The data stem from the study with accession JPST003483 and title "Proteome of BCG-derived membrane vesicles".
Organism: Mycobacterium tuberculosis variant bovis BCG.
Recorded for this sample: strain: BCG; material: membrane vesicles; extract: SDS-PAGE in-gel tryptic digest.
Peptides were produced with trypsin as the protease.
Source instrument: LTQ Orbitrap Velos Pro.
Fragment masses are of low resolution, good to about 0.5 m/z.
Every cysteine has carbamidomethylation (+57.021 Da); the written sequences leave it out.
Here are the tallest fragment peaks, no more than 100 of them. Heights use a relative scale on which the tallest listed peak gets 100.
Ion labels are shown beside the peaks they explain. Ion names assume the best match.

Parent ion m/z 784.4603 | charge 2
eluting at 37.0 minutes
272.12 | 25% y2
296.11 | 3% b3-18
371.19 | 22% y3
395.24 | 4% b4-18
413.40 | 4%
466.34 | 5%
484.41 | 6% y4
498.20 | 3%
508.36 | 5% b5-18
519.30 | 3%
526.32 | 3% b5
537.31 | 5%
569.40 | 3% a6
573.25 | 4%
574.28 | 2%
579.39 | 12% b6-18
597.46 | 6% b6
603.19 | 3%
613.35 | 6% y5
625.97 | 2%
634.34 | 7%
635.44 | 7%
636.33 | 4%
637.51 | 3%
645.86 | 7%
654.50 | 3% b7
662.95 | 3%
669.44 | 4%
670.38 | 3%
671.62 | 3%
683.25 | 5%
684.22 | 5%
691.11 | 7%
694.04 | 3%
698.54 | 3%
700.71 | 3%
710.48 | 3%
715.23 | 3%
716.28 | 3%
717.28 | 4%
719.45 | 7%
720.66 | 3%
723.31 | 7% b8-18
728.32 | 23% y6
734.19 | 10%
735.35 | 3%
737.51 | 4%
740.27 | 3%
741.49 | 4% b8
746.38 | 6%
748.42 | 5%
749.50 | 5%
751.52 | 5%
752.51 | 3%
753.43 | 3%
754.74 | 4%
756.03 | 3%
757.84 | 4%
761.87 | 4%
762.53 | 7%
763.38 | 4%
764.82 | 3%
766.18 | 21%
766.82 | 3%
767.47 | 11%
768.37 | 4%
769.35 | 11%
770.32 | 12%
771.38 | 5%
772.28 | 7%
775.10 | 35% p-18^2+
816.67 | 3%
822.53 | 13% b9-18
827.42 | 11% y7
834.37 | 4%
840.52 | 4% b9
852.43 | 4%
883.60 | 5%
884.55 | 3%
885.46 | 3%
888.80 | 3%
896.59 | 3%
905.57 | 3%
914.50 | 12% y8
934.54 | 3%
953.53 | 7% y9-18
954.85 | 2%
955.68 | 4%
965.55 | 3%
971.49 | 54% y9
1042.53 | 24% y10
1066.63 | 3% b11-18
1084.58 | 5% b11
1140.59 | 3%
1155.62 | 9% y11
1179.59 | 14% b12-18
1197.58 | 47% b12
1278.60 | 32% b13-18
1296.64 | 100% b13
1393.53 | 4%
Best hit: VLTVLAGSVDELVPR 99%
Modifications: none; Molecular formula: C70H122N18O22; Theoretical neutral mass: 1566.8981 Da; Error: +5.1 ppm; Bond coverage: 10 of 14; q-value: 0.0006; Observed mass: 1566.906 Da